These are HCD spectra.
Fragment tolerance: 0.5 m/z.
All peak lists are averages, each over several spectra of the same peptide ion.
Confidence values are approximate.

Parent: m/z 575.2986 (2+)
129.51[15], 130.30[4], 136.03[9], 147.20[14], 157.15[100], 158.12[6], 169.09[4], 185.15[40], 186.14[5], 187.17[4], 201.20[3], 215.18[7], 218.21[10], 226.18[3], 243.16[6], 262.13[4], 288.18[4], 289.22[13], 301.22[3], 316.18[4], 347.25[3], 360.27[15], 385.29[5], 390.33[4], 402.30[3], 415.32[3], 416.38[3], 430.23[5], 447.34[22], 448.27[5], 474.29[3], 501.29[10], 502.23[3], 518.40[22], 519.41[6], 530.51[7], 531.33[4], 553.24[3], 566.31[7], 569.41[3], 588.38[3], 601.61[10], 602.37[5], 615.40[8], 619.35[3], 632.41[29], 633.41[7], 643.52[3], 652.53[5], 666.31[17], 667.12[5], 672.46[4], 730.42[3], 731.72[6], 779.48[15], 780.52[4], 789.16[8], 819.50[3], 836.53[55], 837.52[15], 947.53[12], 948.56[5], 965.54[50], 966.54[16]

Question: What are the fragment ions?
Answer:
mz,ion
147.20,y1 +K
218.21,y2 +A
289.22,y3 +A
360.27,y4 +A
447.34,y5 +S
779.48,y8 +FNA
390.33,y8++
836.53,y9 +G
965.54,y10 +E
185.15,b2 +AL
201.20,y2-NH3
430.23,y5-NH3
819.50,y9-NH3
947.53,y10-H2O
157.15,a2
501.29,y6-NH3 or b5-NH3
518.40,y6 or b5
632.41,y7 or b6
448.27,y5 M+1
780.52,y8 M+1
837.52,y9 M+1
966.54,y10 M+1

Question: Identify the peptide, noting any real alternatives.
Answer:
1) ALEGFNASAAAK (99%)

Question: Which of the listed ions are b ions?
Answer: b2.

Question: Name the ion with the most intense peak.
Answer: Ion: a2. m/z: 157.15. Corresponds to the first 2 residues (AL), charge 1+, minus CO.